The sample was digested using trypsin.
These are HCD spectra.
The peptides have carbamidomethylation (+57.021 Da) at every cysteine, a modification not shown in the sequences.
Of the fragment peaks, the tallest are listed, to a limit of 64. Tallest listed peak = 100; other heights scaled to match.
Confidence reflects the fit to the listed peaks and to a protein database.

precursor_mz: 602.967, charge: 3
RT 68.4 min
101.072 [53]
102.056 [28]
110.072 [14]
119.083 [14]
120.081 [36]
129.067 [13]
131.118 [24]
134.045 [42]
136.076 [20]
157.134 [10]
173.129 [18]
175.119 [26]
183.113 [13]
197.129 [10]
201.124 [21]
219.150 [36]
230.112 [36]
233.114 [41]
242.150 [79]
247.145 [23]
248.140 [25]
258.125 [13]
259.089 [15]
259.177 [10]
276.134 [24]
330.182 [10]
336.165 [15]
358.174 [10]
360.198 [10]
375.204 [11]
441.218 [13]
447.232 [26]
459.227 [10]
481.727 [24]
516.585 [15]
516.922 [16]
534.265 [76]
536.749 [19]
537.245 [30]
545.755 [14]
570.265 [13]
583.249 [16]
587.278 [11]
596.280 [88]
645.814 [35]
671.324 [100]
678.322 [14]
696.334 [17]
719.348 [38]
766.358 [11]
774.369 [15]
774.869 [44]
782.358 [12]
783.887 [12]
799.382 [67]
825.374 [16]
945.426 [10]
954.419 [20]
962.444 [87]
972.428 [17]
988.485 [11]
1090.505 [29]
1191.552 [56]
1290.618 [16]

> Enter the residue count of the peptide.
16 residues long.

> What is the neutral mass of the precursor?
The expression (m/z − 1.00728) × 3 evaluates to 1805.879 Da.

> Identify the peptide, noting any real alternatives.
GAIQFVTQYQHSSGQR
Reliability: 99%

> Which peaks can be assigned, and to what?
101.072 a2
110.072 imm H
120.081 imm F
129.067 b2
136.076 imm Y
173.129 int. VT-CO
175.119 y1
183.113 int. VT-H2O
201.124 int. VT
219.150 int. FV-CO
230.112 int. TQ
242.150 b3
247.145 int. FV
248.140 int. QF-CO
276.134 int. QF
336.165 y6++
360.198 y3
375.204 int. QFV
447.232 y4
481.727 y8++
534.265 y5
536.749 y9-H2O++
537.245 y9-NH3++
545.755 y9++
587.278 y10-H2O++
596.280 y10++
645.814 y11++
671.324 y6
719.348 y12++
774.369 y13-H2O++
774.869 y13-NH3++
782.358 y7-NH3
799.382 y7
945.426 y8-NH3
962.444 y8
1090.505 y9
1191.552 y10
1290.618 y11